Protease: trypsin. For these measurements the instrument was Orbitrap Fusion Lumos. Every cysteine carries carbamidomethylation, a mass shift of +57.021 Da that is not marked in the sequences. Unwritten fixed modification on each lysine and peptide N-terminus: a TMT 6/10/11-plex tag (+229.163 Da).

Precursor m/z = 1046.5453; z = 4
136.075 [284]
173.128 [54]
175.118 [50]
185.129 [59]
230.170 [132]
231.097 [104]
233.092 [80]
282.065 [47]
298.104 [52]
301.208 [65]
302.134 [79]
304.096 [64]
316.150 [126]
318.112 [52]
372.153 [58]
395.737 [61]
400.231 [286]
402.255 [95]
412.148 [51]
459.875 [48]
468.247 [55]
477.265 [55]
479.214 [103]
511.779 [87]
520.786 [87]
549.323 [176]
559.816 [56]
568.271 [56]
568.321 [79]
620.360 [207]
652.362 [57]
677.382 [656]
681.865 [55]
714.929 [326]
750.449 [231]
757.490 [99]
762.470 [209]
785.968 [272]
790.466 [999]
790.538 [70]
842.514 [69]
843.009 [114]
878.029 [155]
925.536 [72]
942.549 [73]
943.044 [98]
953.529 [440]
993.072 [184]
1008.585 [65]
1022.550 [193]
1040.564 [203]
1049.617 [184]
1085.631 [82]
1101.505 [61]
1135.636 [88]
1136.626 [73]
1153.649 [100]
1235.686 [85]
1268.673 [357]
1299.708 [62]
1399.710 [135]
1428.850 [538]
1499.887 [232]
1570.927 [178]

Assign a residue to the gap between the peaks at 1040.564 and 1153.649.
The gap is 113.085, which matches leucine or isoleucine (L/I), residue mass 113.084.

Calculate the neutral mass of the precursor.
4182.152 Da. Working: subtract the proton mass 1.00728 from the m/z, then multiply by 4.

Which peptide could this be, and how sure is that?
{"ATFAGLYSLDMGEEGDQAITEALAAPSQFVLKPQR": "confident, 99%"}

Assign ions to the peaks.
136.075 [imm Y] | 175.118 [y(1)] | 185.129 [internal AI] | 230.170 [cleaved tag] | 231.097 [internal TE] | 301.208 [b(1)] | 302.134 [internal TEA] | 304.096 [internal DMG] | 316.150 [internal SLD] | 318.112 [internal MGE] | 372.153 [internal GDQA] | 400.231 [y(3)] | 402.255 [b(2)] | 479.214 [internal YSLD] | 549.323 [b(3)] | 620.360 [b(4)] | 677.382 [b(5)] | 714.929 [y(10)^2+] | 750.449 [y(11)^2+] | 757.490 [y(4)] | 762.470 [a(6)] | 785.968 [y(12)^2+] | 790.466 [b(6)] | 842.514 [y(13)^2+] | 843.009 [y(13)^2+ iso1] | 878.029 [y(14)^2+] | 925.536 [a(7)] | 942.549 [y(15)^2+] | 943.044 [y(15)^2+ iso1] | 953.529 [b(7)] | 993.072 [y(16)^2+] | 1022.550 [b(8)-H2O] | 1040.564 [b(8)] | 1049.617 [y(17)^2+] | 1135.636 [b(9)-H2O] | 1153.649 [b(9)] | 1268.673 [b(10)] | 1299.708 [y(22)^2+] | 1399.710 [b(11)] | 1428.850 [y(10)] | 1499.887 [y(11)] | 1570.927 [y(12)]

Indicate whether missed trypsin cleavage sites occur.
Missed cleavages: none.

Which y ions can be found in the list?
y1, y3, y4, y10, y11, y12, y13, y14, y15, y16, y17 and y22.

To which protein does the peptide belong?
Glutathione synthetase (GSS, A0ABI8A7W8), residues 333 to 367.